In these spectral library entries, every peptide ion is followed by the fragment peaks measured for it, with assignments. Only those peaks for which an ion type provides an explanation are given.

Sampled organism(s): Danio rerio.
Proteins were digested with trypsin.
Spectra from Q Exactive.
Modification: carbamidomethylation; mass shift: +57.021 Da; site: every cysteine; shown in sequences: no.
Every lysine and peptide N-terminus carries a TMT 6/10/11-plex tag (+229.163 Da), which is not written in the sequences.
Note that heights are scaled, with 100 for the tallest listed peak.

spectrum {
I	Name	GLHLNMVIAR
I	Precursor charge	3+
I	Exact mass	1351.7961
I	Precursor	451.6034
mass | I | label
--- | --- | ---
110.072 | 100 | H immonium
158.093 | 10 | y1-NH3
175.119 | 23 | y1
229.130 | 8 | y2-NH3
230.171 | 26 | tag ion
269.172 | 7 | b3++
287.192 | 47 | b1
325.714 | 6 | b4++
359.241 | 9 | y3
372.281 | 34 | a2
400.276 | 74 | b2
458.308 | 7 | y4
509.340 | 9 | a3
537.335 | 24 | b3
703.392 | 10 | y6
}
Certainty: high, 99%

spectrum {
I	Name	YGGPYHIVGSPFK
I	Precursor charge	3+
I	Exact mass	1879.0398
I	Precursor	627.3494
mass | I | label
--- | --- | ---
110.072 | 100 | H immonium
120.081 | 6 | F immonium
136.076 | 5 | Y immonium
185.092 | 1 | internal SP
230.170 | 29 | tag ion
365.239 | 2 | a1
376.276 | 25 | y1
393.234 | 6 | b1
450.255 | 4 | b2
452.730 | 7 | b6++
479.280 | 2 | a3
507.277 | 28 | b3
523.345 | 5 | y2
604.329 | 6 | b4
620.397 | 17 | y3
689.424 | 1 | y4-H2O
707.430 | 7 | y4
739.398 | 46 | a5
746.438 | 2 | y5-H2O
764.450 | 11 | y5
767.392 | 61 | b5
845.508 | 1 | y6-H2O
863.519 | 9 | y6
876.455 | 4 | a6
904.452 | 4 | b6
976.600 | 2 | y7
}
Certainty: high, 99%

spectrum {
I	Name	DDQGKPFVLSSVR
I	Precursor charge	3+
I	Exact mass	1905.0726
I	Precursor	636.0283
mass | I | label
--- | --- | ---
112.087 | 5 | R-NH3 immonium
175.119 | 42 | y1
230.170 | 100 | tag ion
345.197 | 9 | b1
460.225 | 40 | b2
501.785 | 39 | b5++
588.284 | 7 | b3
623.846 | 20 | b7++
673.380 | 11 | b8++
904.526 | 27 | y8
}
Certainty: high, 99%